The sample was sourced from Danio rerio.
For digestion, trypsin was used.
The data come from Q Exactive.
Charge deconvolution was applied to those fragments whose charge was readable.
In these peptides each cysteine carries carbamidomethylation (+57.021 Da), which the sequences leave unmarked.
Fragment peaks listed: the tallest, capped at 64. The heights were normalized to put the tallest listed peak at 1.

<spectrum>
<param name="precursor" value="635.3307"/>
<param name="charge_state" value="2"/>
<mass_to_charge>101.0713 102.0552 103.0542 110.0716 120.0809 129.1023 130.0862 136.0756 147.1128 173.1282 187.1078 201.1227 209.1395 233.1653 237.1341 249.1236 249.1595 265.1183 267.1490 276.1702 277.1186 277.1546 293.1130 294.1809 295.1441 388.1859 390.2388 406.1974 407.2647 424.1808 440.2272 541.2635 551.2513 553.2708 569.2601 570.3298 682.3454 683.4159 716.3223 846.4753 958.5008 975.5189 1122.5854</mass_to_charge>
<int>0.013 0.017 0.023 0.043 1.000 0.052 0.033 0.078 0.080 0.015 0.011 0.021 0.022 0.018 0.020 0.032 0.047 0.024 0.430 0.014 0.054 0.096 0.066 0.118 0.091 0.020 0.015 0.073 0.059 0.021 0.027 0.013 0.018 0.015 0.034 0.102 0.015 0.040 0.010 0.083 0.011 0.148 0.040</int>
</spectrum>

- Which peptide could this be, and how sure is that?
  FFEYIYLFK
Match probability: 99%

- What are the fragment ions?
  102.0552 = Imm-E | 120.0809 = Imm-F | 129.1023 = y1-H2O | 130.0862 = y1-NH3 | 136.0756 = Imm-Y | 147.1128 = y1 | 249.1236 = FE-CO internal | 265.1183 = EY-CO internal | 267.1490 = a2 | 276.1702 = y2-H2O | 277.1186 = FE internal | 277.1546 = y2-NH3 | 293.1130 = EY internal | 294.1809 = y2 | 295.1441 = b2 | 388.1859 = EYI-H2O internal | 390.2388 = y3-NH3 | 406.1974 = EYI internal | 407.2647 = y3 | 569.2601 = EYIY internal | 570.3298 = y4 | 683.4159 = y5 | 846.4753 = y6 | 975.5189 = y7 | 1122.5854 = y8

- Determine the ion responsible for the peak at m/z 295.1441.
  mz=295.1441; ion=b2; description=the first 2 residues (FF), charge 1+

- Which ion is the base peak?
  Peak m/z 120.0809 -> Imm-F: the immonium ion of phenylalanine.